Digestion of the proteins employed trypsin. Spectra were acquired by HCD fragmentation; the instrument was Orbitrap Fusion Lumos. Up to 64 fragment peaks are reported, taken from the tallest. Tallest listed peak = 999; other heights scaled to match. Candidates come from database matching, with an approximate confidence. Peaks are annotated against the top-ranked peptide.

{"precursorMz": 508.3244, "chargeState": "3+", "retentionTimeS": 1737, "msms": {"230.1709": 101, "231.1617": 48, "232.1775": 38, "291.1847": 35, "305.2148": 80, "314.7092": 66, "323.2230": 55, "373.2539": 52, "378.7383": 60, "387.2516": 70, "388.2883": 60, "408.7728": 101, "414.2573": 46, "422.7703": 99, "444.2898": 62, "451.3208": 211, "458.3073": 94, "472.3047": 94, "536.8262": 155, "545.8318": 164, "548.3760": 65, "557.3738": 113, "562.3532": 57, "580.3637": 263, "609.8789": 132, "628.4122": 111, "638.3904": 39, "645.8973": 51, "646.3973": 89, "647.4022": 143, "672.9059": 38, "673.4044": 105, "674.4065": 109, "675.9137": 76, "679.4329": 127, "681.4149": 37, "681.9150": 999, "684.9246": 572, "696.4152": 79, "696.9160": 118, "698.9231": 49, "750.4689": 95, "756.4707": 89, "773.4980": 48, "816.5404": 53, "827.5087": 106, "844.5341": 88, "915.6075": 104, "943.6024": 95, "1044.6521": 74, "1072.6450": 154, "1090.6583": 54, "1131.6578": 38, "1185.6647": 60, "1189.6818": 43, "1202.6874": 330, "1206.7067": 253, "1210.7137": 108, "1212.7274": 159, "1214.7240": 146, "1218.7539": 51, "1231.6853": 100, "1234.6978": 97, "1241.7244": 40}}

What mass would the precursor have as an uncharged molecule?
With 1.00728 as the proton mass, (m/z − 1.00728) × 3 = 1521.951 Da.

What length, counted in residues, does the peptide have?
The peptide is 8 residues long.

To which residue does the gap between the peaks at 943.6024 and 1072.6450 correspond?
gap=129.0426; residue=glutamate (E); residue mass=129.0426

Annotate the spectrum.
| m/z | ion |
|---|---|
| 451.32 | y1 +K(tmtpro) |
| 580.36 | y2 +E |
| 679.43 | y3 +V |
| 750.47 | y4 +A |
| 231.16 | b1(2+) +(tmtpro)-R |
| 323.22 | b3(2+) +IA |
| 773.50 | b4 +Q |
| 387.25 | b4(2+) |
| 844.53 | b5 +A |
| 422.77 | b5(2+) |
| 943.60 | b6 +V |
| 472.30 | b6(2+) |
| 1072.65 | b7 +E |
| 536.83 | b7(2+) |
| 562.35 | y2-H2O |
| 557.37 | b2-NH3 |
| 628.41 | b3-NH3 |
| 314.71 | b3-NH3(2+) |
| 756.47 | b4-NH3 |
| 378.74 | b4-NH3(2+) |
| 827.51 | b5-NH3 |
| 414.26 | b5-NH3(2+) |
| 816.54 | a5 |
| 915.61 | a6 |
| 1044.65 | a7 |
| 305.21 | cleaved tag |

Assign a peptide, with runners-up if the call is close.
{"(tmtpro)-RIAQAVEK(tmtpro)": "99%"}

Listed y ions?
y1, y2, y3 and y4.

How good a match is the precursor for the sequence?
The calculated m/z is 508.3235, so the error is +1.7 ppm.

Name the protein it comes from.
Beta-enolase (Eno3, P21550), residues 327 to 334.

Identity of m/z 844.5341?
The identity of the m/z 844.5341 peak is b5: the first 5 residues (RIAQA), charge 1+.